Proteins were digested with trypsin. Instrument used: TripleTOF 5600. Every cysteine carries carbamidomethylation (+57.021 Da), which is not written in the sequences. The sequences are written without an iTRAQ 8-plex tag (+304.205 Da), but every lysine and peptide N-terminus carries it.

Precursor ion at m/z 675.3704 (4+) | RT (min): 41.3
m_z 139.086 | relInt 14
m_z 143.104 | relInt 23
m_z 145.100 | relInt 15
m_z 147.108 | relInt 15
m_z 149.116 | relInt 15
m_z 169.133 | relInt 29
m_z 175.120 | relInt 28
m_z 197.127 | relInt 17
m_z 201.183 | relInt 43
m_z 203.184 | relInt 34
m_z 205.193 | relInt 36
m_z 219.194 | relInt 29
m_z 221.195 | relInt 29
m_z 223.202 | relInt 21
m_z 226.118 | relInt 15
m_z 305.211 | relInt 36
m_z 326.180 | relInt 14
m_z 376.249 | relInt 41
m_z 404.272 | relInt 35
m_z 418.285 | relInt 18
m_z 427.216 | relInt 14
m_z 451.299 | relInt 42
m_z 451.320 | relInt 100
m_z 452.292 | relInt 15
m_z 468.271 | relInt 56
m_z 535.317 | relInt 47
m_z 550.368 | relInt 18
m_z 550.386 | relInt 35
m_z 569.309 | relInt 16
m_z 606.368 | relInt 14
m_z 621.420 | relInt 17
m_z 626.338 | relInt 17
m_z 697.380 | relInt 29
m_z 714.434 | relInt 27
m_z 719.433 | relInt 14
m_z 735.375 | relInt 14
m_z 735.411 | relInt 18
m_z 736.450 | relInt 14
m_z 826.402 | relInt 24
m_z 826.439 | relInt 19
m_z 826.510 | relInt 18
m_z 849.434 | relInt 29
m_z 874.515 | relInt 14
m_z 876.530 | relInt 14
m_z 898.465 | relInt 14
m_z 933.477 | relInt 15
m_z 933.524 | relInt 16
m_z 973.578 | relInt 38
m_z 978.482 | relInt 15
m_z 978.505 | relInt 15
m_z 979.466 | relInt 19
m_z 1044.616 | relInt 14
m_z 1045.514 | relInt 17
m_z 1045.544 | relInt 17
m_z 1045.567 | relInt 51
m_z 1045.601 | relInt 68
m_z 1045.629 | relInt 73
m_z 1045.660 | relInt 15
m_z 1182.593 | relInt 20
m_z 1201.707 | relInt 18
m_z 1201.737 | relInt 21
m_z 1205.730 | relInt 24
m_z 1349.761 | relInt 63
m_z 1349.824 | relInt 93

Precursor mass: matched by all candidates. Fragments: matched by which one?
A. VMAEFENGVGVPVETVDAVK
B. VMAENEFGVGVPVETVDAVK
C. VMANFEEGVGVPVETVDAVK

B, i.e. VMAENEFGVGVPVETVDAVK.

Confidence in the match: confident, 99%
Peak identities: 451.320 -> y1 | 535.317 -> b2 | 305.211 -> whole tag | 550.386 -> y2 | 849.434 -> b5 | 1182.593 -> b8 | 735.411 -> b4 | 621.420 -> y3 | 978.482 -> b6 | 606.368 -> b3 | 719.433 -> y4-17 | 736.450 -> y4